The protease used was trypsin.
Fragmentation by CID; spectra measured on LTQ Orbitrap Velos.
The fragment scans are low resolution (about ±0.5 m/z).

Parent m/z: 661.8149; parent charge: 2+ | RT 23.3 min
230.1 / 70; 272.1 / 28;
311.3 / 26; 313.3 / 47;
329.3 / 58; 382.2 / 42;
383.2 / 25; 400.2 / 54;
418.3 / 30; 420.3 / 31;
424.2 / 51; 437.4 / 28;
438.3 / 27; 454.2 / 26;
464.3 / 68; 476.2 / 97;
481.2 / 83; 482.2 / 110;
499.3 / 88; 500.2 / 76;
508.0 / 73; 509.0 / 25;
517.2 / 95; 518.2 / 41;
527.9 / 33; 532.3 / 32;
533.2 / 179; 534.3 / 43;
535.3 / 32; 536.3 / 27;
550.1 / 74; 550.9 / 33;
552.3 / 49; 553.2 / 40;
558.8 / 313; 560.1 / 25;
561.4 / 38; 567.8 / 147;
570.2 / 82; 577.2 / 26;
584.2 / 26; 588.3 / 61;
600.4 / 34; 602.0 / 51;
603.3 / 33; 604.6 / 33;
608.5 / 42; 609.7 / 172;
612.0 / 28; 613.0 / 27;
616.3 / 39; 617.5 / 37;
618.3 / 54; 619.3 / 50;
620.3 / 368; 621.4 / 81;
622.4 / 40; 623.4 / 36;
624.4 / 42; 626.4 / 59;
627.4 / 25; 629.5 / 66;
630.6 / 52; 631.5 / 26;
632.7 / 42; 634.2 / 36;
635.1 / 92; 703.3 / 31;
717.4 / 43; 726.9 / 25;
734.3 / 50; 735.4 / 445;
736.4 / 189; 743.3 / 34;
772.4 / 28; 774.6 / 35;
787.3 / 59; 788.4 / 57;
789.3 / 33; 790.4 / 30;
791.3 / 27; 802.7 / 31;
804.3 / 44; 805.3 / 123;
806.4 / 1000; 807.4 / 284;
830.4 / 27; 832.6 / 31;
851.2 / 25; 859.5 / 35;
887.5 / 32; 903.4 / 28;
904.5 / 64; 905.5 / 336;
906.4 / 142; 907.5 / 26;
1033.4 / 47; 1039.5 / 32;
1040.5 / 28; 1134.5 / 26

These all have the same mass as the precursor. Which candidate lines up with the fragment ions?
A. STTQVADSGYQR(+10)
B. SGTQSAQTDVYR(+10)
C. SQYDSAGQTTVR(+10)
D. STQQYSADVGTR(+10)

The answer is A, STTQVADSGYQR(+10). Count of matched b and y ions: 16 for A, 3 for B, 2 for C and 4 for D.

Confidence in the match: very strong, 99%
Peak assignments: [(272.1, "b3-H2O"), (313.3, "y2"), (400.2, "b4-H2O"), (418.3, "b4"), (476.2, "y3"), (499.3, "b5-H2O"), (517.2, "b5"), (518.2, "b5 M+1"), (533.2, "y4"), (534.3, "y4 M+1"), (558.8, "y10-H2O^2+"), (567.8, "y10^2+"), (588.3, "b6"), (603.3, "y5-NH3"), (620.3, "y5"), (621.4, "y5 M+1"), (703.3, "b7"), (735.4, "y6"), (736.4, "y6 M+1"), (772.4, "b8-H2O"), (806.4, "y7"), (807.4, "y7 M+1"), (830.4, "b9-NH3"), (887.5, "y8-H2O"), (905.5, "y8"), (906.4, "y8 M+1"), (1033.4, "y9"), (1134.5, "y10")]